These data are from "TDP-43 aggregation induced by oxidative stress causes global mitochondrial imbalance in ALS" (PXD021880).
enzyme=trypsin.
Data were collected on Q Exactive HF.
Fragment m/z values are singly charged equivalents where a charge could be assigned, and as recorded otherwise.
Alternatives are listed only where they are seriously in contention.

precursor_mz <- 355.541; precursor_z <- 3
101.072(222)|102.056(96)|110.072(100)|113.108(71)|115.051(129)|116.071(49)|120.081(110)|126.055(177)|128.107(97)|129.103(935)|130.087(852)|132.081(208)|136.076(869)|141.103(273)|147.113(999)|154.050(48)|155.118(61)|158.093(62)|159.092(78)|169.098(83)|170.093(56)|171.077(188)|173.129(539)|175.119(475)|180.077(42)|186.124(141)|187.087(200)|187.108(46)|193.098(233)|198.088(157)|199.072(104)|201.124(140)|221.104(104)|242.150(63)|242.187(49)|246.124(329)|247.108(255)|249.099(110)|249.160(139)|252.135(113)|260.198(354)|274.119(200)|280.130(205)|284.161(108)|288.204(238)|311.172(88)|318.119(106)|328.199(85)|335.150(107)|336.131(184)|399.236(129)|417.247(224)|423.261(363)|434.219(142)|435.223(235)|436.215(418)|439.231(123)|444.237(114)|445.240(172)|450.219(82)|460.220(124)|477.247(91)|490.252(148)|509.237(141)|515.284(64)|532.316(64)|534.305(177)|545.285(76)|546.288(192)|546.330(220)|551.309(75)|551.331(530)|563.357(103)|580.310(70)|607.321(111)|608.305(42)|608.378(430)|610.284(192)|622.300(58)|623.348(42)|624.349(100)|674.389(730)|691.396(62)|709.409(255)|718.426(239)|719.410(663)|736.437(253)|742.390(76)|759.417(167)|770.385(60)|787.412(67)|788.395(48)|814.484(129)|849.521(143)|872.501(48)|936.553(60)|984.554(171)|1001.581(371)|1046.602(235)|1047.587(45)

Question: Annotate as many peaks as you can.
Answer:
m/z 147.113: y1 +K
m/z 260.198: y2 +I
m/z 423.261: y3 +Y
m/z 608.378: y4 +K(cam)
m/z 736.437: y5 +Q
m/z 849.521: y6 +I
m/z 936.553: y7 +S
m/z 129.103: y1-H2O
m/z 130.087: y1-NH3
m/z 242.187: y2-H2O
m/z 719.410: y5-NH3
m/z 198.088: b2-H2O
m/z 199.072: b2-NH3
m/z 311.172: b3-H2O
m/z 439.231: b4-H2O
m/z 624.349: b5-H2O
m/z 787.412: b6-H2O
m/z 788.395: b6-NH3
m/z 101.072: a1
m/z 477.247: int QK(cam)Y
m/z 136.076: Imm-Y

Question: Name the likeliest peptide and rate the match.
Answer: QSIQK(cam)YIK
Chance of being right: 0.90
Other contenders: -

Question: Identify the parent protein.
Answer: Histone H1.0 (H1-0, P10922), residues 48 to 55; it is shared, with other genes numbering 1.

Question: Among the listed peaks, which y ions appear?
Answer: y1, y2, y3, y4, y5, y6 and y7.